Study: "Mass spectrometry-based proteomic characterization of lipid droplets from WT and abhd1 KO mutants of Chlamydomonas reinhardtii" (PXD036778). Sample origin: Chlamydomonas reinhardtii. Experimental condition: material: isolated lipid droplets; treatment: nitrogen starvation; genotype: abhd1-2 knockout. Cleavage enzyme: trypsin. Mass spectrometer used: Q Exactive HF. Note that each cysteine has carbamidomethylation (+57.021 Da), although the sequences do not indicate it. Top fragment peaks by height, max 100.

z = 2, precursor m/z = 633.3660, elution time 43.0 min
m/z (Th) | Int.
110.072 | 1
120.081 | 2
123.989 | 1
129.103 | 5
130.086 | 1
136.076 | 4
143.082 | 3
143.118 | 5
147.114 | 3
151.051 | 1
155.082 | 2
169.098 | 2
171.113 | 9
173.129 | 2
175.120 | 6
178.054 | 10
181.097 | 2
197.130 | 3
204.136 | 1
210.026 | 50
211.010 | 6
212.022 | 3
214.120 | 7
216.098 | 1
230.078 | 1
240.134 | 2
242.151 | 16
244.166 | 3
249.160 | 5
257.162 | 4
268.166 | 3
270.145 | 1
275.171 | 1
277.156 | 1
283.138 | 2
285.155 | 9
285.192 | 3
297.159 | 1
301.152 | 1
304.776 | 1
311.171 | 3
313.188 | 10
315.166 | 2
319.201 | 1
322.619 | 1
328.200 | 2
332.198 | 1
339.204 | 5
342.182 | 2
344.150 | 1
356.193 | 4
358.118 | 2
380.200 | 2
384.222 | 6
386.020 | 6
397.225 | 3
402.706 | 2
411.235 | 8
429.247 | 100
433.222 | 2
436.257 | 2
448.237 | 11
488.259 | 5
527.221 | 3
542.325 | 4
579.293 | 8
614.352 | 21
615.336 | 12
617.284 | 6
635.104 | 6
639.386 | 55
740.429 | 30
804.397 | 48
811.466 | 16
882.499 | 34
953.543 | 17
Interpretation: AVAAAAATPLPGAGK
Est. probability: 99%
Alternative assignments: none in contention
Elemental formula: C56H96N16O17; Error: +2.8 ppm; From protein: Uncharacterized protein (CHLRE_07g349850v5, A0A2K3DL96); Taxon: Chlamydomonas reinhardtii; Observed mass: 1264.717 Da; Order taken from the database: A1-V2
What each peak is: y1-H2O = 129.10, y1-NH3 = 130.09, int. AA = 143.08, a2 = 143.12, y1 = 147.11, int. PG = 155.08, b2 = 171.11, y2 = 204.14, int. AAA = 214.12, b3 = 242.15, y3-H2O = 257.16, int. LPG = 268.17, int. ATP = 270.15, y3 = 275.17, int. AAAA = 285.16, a4 = 285.19, b4 = 313.19, y4-NH3 = 315.17, y4 = 332.20, int. LPGA = 339.20, b5 = 384.22, y5 = 429.25, int. PLPGA = 436.26, y6 = 542.33, y7 = 639.39, y8 = 740.43, y9 = 811.47, y10 = 882.50, y11 = 953.54